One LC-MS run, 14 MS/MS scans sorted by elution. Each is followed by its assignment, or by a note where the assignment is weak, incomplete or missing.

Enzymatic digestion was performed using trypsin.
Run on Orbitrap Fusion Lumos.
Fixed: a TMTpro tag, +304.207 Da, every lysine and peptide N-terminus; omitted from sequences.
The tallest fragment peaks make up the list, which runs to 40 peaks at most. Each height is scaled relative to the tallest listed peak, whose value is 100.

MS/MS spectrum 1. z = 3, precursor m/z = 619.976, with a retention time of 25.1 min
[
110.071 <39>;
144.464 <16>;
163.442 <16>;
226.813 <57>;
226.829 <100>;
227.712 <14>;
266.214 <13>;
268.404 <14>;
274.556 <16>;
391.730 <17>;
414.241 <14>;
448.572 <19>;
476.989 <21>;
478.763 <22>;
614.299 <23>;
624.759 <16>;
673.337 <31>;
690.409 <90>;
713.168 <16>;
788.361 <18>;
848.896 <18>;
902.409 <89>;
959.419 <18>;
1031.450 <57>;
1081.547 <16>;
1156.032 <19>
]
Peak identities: y5+ at 673.337; y6+ at 788.361; y7+ at 902.409; y8+ at 1031.450; b4+ at 690.409; b5++ at 414.241; b6++ at 478.763; prec-NH3+++ at 614.299; immonium H at 110.071
Possible identities: {"ALSNHENDNQQQR": "90%"}
Modifications: only the fixed ones; Chemical formula: C68[13C]7H121N25[15N]2O28

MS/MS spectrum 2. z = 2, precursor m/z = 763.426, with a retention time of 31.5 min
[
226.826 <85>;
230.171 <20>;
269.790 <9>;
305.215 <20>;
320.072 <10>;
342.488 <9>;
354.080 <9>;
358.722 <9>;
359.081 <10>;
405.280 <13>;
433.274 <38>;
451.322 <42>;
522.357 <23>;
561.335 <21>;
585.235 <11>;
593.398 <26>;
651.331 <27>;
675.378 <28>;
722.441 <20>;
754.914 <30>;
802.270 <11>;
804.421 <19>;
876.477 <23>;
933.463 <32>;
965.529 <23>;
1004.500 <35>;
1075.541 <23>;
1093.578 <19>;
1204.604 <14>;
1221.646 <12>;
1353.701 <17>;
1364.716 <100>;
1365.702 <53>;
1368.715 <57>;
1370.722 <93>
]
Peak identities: y1+ at 451.322; y2+ at 522.357; y3+ at 593.398; y4+ at 722.441; y6+ at 965.529; y7+ at 1093.578; b1+ at 433.274; b2+ at 561.335; b3+ at 675.378; b4+ at 804.421; b5+ at 933.463; b6+ at 1004.500; b7+ at 1075.541; a1+ at 405.280; prec-NH3++ at 754.914; intact tag at 305.215
Possible identities: {"QQNEEAAK": "99%"}
Modifications: only the fixed ones; Chemical formula: C52[13C]14H110N14[15N]4O22

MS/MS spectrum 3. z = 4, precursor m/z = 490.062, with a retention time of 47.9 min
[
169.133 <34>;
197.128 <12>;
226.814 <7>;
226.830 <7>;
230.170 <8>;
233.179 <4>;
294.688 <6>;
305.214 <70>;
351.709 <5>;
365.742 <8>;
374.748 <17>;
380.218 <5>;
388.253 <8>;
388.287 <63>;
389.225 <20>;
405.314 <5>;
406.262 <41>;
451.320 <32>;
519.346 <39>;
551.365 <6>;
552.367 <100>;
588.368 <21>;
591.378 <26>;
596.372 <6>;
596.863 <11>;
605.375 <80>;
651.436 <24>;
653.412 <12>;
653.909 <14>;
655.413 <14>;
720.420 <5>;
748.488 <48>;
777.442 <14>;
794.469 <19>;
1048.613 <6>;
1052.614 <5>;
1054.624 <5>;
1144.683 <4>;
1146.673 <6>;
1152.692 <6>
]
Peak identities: y1+ at 451.320; y2+ at 552.367; y3+ at 651.436; y4+ at 748.488; y4++ at 374.748; b1+ at 406.262; b2+ at 519.346; b4+ at 720.420; b5+ at 777.442; b6++ at 605.375; y4-H2O++ at 365.742; b3-H2O+ at 588.368; b6-H2O++ at 596.372; b6-NH3++ at 596.863; int(PV-CO) at 169.133; int(PV) at 197.128; intact tag at 305.214
Possible identities: {"TLSNGKPVTK": "99%"}
Modifications: only the fixed ones; Chemical formula: C69[13C]21H156N16[15N]6O24

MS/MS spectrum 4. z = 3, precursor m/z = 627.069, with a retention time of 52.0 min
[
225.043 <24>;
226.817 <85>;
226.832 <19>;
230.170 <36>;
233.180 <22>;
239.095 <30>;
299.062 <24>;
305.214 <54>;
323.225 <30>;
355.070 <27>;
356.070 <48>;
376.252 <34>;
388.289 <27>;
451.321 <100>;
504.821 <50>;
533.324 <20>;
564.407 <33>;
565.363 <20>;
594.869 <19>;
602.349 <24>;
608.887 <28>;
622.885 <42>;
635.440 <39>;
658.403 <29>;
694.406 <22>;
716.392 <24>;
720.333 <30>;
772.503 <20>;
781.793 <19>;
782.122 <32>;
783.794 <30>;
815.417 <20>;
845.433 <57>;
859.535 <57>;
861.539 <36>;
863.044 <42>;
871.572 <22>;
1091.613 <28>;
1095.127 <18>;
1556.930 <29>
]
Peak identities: y1+ at 451.321; y2+ at 564.407; y3+ at 635.440; y4+ at 772.503; y5+ at 871.572; b4++ at 504.821; b6++ at 622.885; b7++ at 658.403; intact tag at 305.214
Possible identities: {"KGVDVHALK": "99%"}
Modifications: only the fixed ones; Chemical formula: C67[13C]21H150N16[15N]6O21

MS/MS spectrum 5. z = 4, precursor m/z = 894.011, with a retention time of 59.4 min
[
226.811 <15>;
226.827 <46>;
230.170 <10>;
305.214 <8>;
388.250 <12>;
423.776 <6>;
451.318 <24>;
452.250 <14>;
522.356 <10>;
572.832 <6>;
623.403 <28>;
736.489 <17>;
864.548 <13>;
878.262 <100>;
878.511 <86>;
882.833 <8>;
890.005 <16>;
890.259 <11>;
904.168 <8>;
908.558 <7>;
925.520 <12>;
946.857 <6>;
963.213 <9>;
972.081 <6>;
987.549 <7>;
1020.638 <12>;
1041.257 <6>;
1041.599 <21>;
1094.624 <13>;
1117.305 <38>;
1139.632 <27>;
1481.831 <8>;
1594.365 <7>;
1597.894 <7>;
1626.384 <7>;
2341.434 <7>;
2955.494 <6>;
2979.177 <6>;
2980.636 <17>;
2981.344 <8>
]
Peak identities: y1+ at 451.318; y2+ at 522.356; y3+ at 623.403; y4+ at 736.489; y5+ at 864.548; y7+ at 1020.638; y13++ at 972.081; y21+++ at 1041.257; b1+ at 452.250; b4++ at 572.832; y5-H2O++ at 423.776; intact tag at 305.214; y21+++ isotope at 1041.599
Possible identities: {"M[Oxidation]PYKGSVENGAYKAQGVQLTAK": "90%"}
Modifications: oxidation on M1; Chemical formula: C135[13C]28H266N32[15N]8O45S

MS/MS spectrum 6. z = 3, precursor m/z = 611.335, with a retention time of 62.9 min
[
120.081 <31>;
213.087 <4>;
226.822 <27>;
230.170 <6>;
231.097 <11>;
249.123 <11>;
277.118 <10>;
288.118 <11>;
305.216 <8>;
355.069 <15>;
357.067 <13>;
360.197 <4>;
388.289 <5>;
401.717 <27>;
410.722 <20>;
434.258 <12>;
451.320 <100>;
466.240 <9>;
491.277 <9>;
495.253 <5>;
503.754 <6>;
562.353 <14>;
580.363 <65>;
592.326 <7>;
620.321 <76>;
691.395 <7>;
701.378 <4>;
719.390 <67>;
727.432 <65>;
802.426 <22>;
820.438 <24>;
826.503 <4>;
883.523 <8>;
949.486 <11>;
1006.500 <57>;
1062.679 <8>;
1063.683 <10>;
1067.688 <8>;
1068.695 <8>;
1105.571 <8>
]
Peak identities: y1+ at 451.320; y2+ at 580.363; y3+ at 727.432; y4+ at 826.503; y5+ at 883.523; b1+ at 434.258; b2+ at 491.277; b3+ at 620.321; b4+ at 719.390; b5+ at 820.438; b6+ at 949.486; b7+ at 1006.500; b8+ at 1105.571; y2-H2O+ at 562.353; b4-H2O+ at 701.378; b5-H2O+ at 802.426; a3+ at 592.326; a4+ at 691.395; int(TE-H2O) at 213.087; int(TE) at 231.097; int(FE-CO) at 249.123; int(FE) at 277.118; int(TEG) at 288.118; immonium F at 120.081; intact tag at 305.216
Possible identities: {"EGEVTEGVFEK": "99%"}
Modifications: only the fixed ones; Chemical formula: C69[13C]14H132N14[15N]4O27

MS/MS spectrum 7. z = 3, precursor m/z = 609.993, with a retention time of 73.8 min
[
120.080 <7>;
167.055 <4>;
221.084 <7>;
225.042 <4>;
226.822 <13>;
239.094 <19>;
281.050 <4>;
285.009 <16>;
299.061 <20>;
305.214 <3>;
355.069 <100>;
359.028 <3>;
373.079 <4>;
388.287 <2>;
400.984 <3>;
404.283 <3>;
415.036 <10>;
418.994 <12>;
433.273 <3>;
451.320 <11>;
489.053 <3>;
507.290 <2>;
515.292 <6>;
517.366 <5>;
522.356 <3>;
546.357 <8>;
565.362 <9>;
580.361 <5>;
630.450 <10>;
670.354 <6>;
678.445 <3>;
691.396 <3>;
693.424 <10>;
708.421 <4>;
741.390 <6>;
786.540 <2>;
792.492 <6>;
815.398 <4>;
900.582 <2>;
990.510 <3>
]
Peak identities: y1+ at 451.320; y2+ at 565.362; y3+ at 678.445; b2+ at 507.290; b3+ at 670.354; b4+ at 741.390; immonium F at 120.080; intact tag at 305.214
Possible identities: {"MAYAM[Oxidation]DFINK": "90%"}
Modifications: oxidation on M5; Chemical formula: C70[13C]14H132N14[15N]4O22S2

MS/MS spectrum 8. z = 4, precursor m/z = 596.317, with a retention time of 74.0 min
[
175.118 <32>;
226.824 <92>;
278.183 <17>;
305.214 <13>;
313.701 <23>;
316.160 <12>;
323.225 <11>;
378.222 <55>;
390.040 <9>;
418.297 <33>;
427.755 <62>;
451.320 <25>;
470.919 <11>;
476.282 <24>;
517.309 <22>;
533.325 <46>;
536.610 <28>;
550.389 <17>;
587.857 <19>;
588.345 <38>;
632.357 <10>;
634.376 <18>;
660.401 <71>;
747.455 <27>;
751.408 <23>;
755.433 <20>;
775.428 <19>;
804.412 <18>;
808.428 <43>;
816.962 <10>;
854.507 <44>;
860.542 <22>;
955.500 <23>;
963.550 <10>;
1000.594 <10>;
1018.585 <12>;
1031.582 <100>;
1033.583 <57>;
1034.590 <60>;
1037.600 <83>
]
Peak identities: y1+ at 175.118; y4+ at 517.309; y5+ at 588.345; y6+ at 751.408; y7+ at 808.428; y8+ at 955.500; b1+ at 418.297; b2++ at 278.183; b3++ at 313.701; b4+ at 755.433; b4++ at 378.222; b5+ at 854.507; b5++ at 427.755; b6++ at 476.282; intact tag at 305.214
Possible identities: {"IHAEVPLSEM[Oxidation]FGYATQLR": "99%"}
Modifications: oxidation on M10; Chemical formula: C101[13C]7H169N25[15N]2O31S
Another precursor seems to contribute: LDTLLSAR/2 at m/z 596.86, with b2+ at 533.325; b3+ at 634.376; y6+ at 660.401; b4+ at 747.455; y7+ at 775.428; b5+ at 860.542

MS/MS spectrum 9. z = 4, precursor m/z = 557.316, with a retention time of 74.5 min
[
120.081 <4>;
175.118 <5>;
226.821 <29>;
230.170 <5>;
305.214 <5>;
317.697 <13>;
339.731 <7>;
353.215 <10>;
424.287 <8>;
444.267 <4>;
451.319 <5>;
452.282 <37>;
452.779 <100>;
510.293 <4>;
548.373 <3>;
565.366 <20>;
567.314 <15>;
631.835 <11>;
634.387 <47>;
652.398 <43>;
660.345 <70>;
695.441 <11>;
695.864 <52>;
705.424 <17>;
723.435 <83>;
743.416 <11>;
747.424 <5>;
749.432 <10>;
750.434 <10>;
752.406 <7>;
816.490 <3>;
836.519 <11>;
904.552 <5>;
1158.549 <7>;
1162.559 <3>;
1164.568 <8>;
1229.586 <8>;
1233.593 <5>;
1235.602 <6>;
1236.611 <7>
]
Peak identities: y1+ at 175.118; y3++ at 339.731; y3+++ at 226.821; y5+ at 904.552; y5++ at 452.779; y6++ at 510.293; y7++ at 567.314; y8++ at 631.835; y9++ at 660.345; y10++ at 695.864; y11++ at 752.406; b1+ at 452.282; b2+ at 565.366; b3+ at 652.398; b4+ at 723.435; b5+ at 836.519; y5-NH3++ at 444.267; b3-H2O+ at 634.387; b4-H2O+ at 705.424; a1+ at 424.287; a4+ at 695.441; immonium F at 120.081; intact tag at 305.214
Possible identities: {"FLSALAGENDPEAKR": "99%"}
Modifications: only the fixed ones; Chemical formula: C86[13C]14H162N22[15N]4O30

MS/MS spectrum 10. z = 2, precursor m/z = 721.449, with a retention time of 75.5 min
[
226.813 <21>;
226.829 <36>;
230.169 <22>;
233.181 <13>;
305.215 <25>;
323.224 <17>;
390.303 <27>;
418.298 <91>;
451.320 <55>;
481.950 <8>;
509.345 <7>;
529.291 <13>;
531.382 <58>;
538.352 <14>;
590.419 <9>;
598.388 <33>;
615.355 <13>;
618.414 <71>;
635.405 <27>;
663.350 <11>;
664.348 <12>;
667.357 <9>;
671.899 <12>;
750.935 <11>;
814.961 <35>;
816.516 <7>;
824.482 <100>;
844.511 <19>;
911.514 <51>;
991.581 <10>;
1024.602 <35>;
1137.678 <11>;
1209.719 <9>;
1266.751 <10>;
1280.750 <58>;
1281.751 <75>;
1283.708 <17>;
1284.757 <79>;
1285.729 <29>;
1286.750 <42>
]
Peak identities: y1+ at 451.320; y2+ at 598.388; y4+ at 824.482; y5+ at 911.514; y6+ at 1024.602; b1+ at 418.298; b2+ at 531.382; b3+ at 618.414; b5+ at 844.511; b6+ at 991.581; a1+ at 390.303; a3+ at 590.419; a5+ at 816.516; intact tag at 305.215
Possible identities: {"LLSPEFK": "98%"}
Modifications: only the fixed ones; Chemical formula: C56[13C]14H114N10[15N]4O17

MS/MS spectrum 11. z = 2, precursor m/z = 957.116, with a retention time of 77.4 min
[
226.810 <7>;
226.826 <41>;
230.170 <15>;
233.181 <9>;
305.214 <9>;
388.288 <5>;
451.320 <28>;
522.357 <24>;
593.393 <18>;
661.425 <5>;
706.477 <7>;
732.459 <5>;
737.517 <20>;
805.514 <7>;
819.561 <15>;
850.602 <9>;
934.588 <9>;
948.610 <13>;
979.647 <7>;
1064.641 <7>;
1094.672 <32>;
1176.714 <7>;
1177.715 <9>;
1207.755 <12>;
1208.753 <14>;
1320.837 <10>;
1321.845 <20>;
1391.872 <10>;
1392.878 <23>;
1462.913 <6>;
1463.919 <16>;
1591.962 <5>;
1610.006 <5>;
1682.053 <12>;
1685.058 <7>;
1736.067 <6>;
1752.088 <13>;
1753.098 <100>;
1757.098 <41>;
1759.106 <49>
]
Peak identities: y1+ at 451.320; y2+ at 522.357; y3+ at 593.393; y4+ at 706.477; y5+ at 819.561; y6+ at 934.588; y8+ at 1176.714; b1+ at 737.517; b2+ at 850.602; b3+ at 979.647; b4+ at 1094.672; b5+ at 1207.755; b6+ at 1320.837; b7+ at 1391.872; b8+ at 1462.913; prec-NH3++ at 948.610; intact tag at 305.214; y8+ isotope at 1177.715; b5+ isotope at 1208.753
Possible identities: {"KLEDLLAAK": "99%"}
Modifications: only the fixed ones; Chemical formula: C69[13C]21H156N14[15N]6O23

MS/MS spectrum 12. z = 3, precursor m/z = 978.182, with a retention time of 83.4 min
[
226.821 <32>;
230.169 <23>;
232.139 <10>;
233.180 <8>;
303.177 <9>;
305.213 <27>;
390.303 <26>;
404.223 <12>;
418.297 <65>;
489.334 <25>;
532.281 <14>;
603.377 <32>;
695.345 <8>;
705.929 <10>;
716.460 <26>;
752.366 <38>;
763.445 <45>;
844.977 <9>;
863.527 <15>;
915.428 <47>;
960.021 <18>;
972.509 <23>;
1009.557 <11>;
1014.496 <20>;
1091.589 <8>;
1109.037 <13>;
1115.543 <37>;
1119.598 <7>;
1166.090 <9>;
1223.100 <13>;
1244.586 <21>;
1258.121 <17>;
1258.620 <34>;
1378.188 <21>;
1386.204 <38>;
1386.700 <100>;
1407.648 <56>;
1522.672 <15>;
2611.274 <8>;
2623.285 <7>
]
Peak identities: y2+ at 232.139; y3+ at 303.177; y4+ at 404.223; y5+ at 532.281; y6+ at 695.345; y7+ at 752.366; y8+ at 915.428; y9+ at 1014.496; y10+ at 1115.543; y11+ at 1244.586; y12+ at 1407.648; y13+ at 1522.672; y16++ at 1109.037; y19++ at 1258.121; b1+ at 418.297; b2+ at 489.334; b3+ at 603.377; b4+ at 716.460; b5+ at 863.527; b7++ at 705.929; b8++ at 763.445; b9++ at 844.977; b11++ at 960.021; b12++ at 1009.557; b14++ at 1119.598; a1+ at 390.303; prec-NH3+++ at 972.509; intact tag at 305.213; y19++ isotope at 1258.620
Possible identities: {"IANLFDKDYETVYGYQTAGR": "99%"}
Modifications: only the fixed ones; Chemical formula: C121[13C]14H204N28[15N]4O40

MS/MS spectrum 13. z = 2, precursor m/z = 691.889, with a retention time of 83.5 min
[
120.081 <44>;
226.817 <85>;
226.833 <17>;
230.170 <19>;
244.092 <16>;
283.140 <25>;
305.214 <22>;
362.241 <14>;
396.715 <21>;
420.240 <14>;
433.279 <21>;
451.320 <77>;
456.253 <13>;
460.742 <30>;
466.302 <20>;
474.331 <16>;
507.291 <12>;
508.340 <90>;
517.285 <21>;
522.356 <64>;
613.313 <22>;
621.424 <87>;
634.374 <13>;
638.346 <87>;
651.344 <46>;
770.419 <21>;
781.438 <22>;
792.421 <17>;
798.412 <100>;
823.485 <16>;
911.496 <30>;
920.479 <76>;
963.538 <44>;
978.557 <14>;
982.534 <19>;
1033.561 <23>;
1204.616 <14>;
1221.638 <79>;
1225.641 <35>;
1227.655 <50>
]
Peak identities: y7+ at 963.538; b1+ at 420.240; b3+ at 634.374; b4+ at 781.438; immonium F at 120.081; intact tag at 305.214
Possible identities: {"DLTFWQLR": "90%"}
Modifications: only the fixed ones; Chemical formula: C59[13C]7H100N14[15N]2O16

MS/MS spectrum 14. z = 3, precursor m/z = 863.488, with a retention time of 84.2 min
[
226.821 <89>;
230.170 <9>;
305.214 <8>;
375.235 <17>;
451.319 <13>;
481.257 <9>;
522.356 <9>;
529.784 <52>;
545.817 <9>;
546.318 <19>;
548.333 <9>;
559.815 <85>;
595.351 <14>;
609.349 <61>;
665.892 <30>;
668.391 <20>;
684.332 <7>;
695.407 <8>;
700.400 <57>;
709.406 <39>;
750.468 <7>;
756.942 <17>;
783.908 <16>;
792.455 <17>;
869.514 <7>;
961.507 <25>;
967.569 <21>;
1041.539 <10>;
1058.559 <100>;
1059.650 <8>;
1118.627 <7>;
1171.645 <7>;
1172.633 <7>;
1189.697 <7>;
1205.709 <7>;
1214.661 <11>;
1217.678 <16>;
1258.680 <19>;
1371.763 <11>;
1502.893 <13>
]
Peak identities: y3+ at 375.235; y8+ at 961.507; y8++ at 481.257; y9+ at 1058.559; y9++ at 529.784; y10+ at 1171.645; y11+ at 1258.680; y12+ at 1371.763; b8+ at 1118.627; b8++ at 559.815; b9+ at 1217.678; b9++ at 609.349; b10++ at 665.892; b11++ at 709.406; y9-NH3+ at 1041.539; b11-H2O++ at 700.400; b12-H2O++ at 756.942; a9+ at 1189.697; int(PPFQVD) at 684.332; intact tag at 305.214
Possible identities: {"RNSGLASQVISLPPFQVDLSR": "60%", "RNSGLASQVISIPPFQVDLSR": "30%"}
The sequence fits with Ile and with Leu.